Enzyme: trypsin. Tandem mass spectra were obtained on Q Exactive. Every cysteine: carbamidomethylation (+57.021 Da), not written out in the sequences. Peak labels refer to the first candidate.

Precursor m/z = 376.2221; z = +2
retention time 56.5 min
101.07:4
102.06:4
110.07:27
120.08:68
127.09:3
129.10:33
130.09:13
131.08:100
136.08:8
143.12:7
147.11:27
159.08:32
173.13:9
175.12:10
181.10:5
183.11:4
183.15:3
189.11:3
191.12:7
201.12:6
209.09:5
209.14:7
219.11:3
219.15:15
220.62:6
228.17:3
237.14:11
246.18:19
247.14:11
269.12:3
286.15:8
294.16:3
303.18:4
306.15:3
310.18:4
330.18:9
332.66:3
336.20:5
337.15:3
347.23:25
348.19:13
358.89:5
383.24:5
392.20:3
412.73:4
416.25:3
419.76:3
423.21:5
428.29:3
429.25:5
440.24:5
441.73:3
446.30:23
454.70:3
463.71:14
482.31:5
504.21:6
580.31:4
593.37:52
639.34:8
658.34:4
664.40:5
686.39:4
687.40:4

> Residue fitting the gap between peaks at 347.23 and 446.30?
Subtraction gives 99.07, which matches the residue mass of valine (V) (99.07).

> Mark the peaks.
120.08 -> imm(F), 129.10 -> y1-H2O, 130.09 -> y1-NH3, 131.08 -> a2, 147.11 -> y1, 159.08 -> b2, 173.13 -> VT-CO internal, 183.11 -> VT-H2O internal, 191.12 -> AF-CO internal, 201.12 -> VT internal, 219.11 -> AF internal, 219.15 -> FV-CO internal, 228.17 -> y2-H2O, 246.18 -> y2, 247.14 -> FV internal, 306.15 -> b3, 330.18 -> FVT-H2O internal, 347.23 -> y3, 348.19 -> FVT internal, 428.29 -> y4-H2O, 446.30 -> y4, 593.37 -> y5, 664.40 -> y6

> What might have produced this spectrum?
SAFVTVK, near certain

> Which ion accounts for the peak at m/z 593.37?
At m/z 593.37 the ion is y5, which denotes the last 5 residues (FVTVK), charge 1+.